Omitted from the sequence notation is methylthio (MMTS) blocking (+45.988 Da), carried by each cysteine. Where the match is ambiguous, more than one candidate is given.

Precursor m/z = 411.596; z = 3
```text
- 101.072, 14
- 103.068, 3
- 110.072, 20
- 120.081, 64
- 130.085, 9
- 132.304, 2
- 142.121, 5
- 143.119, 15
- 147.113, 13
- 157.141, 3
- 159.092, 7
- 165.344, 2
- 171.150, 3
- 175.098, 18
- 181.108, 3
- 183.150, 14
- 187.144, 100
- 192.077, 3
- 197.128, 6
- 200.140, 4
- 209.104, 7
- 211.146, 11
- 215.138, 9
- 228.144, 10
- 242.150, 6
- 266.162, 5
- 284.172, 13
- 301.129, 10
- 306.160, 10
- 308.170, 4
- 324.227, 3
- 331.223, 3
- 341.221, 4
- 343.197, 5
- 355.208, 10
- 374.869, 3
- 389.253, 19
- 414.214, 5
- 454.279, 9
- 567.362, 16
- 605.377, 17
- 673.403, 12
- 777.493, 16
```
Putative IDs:
1) TLAGLPLLVAHK, firm
Modifications: none
Chemical formula: C58H101N15O14
Share of listed intensity explained: 58%
From protein: Eukaryotic translation initiation factor 5B (EIF5B, A0A8V0YTY9)
Taxon: Gallus gallus
Observed mass: 1231.766 Da
Residues whose order the peaks leave open: T1-L2, A3-G4, P6-L7
Fragment annotation: 147.113: y1+ | 284.172: y2+ | 355.208: y3+ | 454.279: y4+ | 567.362: y5+ | 777.493: y7+ | 389.253: y7++ | 215.138: b2+ | 343.197: b4+ | 130.085: y1-NH3+ | 266.162: y2-H2O+ | 197.128: b2-H2O+ | 187.144: a2+ | 181.108: internal-AH-CO | 183.150: internal-LP-CO | 209.104: internal-AH | 211.146: internal-LP | 242.150: internal-LAG | 308.170: internal-VAH | 324.227: internal-LPL | 110.072: H immonium

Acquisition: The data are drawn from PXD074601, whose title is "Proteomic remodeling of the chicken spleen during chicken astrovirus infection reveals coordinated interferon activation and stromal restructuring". The material is from Gallus gallus. Recorded for this sample: strain: specific-pathogen-free White Leghorn; material: spleen; time: 4 days post-infection. Digested with trypsin. The instrument used was Q Exactive.